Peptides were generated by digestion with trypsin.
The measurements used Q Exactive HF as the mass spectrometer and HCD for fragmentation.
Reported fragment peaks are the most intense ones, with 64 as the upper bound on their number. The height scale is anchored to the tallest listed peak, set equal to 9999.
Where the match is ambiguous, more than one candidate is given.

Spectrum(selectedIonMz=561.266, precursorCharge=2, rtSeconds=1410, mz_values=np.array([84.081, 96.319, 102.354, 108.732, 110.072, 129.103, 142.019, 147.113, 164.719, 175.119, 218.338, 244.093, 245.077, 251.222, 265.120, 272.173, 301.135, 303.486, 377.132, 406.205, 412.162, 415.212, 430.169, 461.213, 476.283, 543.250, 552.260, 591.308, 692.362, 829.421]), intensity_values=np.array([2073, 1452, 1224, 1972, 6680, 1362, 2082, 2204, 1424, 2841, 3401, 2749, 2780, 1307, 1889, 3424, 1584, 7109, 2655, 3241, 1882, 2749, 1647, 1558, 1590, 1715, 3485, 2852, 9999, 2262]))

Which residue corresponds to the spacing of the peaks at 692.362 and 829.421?
The spacing of 137.059 matches histidine (H), whose residue mass is 137.059.

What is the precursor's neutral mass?
Applying (m/z − 1.00728) × 2 yields 1120.517 Da.

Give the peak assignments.
110.072 -> H immonium; 175.119 -> y1; 265.120 -> a2; 406.205 -> y7-H2O++; 412.162 -> b3-H2O; 415.212 -> y7++; 430.169 -> b3; 476.283 -> y4; 552.260 -> prec-H2O++; 591.308 -> y5; 692.362 -> y6; 829.421 -> y7

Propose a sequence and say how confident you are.
1. EYHTDTTVR 99%

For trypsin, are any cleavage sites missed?
The peptide contains none.

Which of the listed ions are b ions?
b3.

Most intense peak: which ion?
It is y6 at m/z 692.362: the last 6 residues (TDTTVR), charge 1+.